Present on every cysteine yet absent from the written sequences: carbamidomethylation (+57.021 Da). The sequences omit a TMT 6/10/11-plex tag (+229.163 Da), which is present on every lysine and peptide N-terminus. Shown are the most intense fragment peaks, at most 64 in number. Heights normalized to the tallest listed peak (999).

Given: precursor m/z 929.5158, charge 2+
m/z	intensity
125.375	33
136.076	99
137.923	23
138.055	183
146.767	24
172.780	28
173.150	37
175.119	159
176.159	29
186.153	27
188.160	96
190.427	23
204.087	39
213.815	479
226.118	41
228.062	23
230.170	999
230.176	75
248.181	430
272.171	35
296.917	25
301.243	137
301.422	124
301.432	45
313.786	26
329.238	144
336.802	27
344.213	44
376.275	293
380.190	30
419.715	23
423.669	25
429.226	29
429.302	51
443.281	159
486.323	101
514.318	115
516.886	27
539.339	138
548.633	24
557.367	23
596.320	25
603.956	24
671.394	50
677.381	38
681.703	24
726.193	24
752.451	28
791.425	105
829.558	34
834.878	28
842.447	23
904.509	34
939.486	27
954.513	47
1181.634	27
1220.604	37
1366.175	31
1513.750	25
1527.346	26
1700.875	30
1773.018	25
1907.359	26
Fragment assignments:
mz,ion
376.275,y1 +K
539.339,y2 +Y
752.451,y4 +NV
954.513,y6 +SD
1181.634,y8 +NL
329.238,b1 +V
443.281,b2 +N
514.318,b3 +A
677.381,b4 +Y
791.425,b5 +N
904.509,b6 +L
1220.604,b9 +SDN
301.243,a1
486.323,a3
136.076,immonium Y
230.170,cleaved tag
Interpretation: VNAYNLSDNVYK - almost certain, 99%
Modifications: only the fixed ones; Bond coverage: 10 of 11; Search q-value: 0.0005; From protein: Nebulin (Neb, A0A571BF58); Protein's organism: Mus musculus; Neutral mass: 1857.017 Da; Order not fixed by the main ion series: S7-D8

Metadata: The sample originates from Mus musculus. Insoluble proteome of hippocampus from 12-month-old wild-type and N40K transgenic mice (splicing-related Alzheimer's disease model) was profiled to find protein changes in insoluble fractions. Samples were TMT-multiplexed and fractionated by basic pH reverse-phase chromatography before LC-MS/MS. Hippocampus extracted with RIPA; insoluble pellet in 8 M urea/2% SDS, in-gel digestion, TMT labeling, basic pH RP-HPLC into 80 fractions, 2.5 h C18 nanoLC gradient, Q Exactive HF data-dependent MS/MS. Recorded for this sample: run type: fraction series; material: hippocampus; time: 12 months of age; extract: RIPA-insoluble fraction (8 M urea, 2% SDS); tmt mix: wild type and N40K transgenic; fraction: 33. Peptides were generated by digestion with trypsin. Instrument: Q Exactive HF, HCD.